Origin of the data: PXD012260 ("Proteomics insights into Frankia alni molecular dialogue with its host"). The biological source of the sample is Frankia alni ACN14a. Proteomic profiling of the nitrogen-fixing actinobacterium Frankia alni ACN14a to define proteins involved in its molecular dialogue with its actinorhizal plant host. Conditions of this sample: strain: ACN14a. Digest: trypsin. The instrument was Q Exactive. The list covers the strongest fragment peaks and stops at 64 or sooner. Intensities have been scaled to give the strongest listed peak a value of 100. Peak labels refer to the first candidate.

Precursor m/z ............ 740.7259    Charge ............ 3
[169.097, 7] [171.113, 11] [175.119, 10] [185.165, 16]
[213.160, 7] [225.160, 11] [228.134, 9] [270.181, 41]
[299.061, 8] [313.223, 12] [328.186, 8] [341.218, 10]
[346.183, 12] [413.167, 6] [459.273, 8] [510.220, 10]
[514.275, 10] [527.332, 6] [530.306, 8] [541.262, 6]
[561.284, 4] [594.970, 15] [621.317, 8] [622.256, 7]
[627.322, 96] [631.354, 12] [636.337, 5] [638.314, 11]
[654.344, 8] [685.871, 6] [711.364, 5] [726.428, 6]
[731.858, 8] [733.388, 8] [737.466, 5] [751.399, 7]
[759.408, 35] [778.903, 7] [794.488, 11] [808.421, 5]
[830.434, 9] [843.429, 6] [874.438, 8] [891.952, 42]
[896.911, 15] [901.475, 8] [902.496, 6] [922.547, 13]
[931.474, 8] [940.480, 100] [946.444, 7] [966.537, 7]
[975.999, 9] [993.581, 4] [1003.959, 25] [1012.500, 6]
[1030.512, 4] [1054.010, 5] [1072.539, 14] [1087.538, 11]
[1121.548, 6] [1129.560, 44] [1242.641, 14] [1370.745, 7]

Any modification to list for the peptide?
No modifications to list.

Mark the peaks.
y1 +R = 175.119; y4 +GGG = 346.183; y5 +I = 459.273; y6 +A = 530.306; y7 +T = 631.354; y9 +GA = 759.408; y10 +D = 874.438; y12 +PT = 1072.539; y13 +G = 1129.560; y14 +I = 1242.641; y15 +K = 1370.745; y15 2+ = 685.871; y17 2+ +AD = 778.903; y18 2+ +E = 843.429; y19 2+ +P = 891.952; y20 2+ +P = 940.480; y21 2+ +A = 975.999; b2 +LG = 171.113; b3 +V = 270.181; b4 +A = 341.218; y20-H2O 2+ = 931.474; a4 = 313.223; int AP = 169.097; int GVA = 228.134; int PEAD = 413.167; int PPEAD = 510.220; int PEADK = 541.262; int PPEADK = 638.314; int PEADKI = 654.344

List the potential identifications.
* LGVAPPEADKIGPTDGATAIGGGR (0.99)

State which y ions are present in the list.
y1, y4, y5, y6, y7, y9, y10, y12, y13, y14, y15, y17, y18, y19, y20 and y21.

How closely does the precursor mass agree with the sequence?
The mass error is +0.6 ppm, as the calculated m/z is 740.7255.

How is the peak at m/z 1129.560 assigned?
m/z 1129.560 is y13: the last 13 residues (GPTDGATAIGGGR), charge 1+.

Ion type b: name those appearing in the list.
b2, b3 and b4.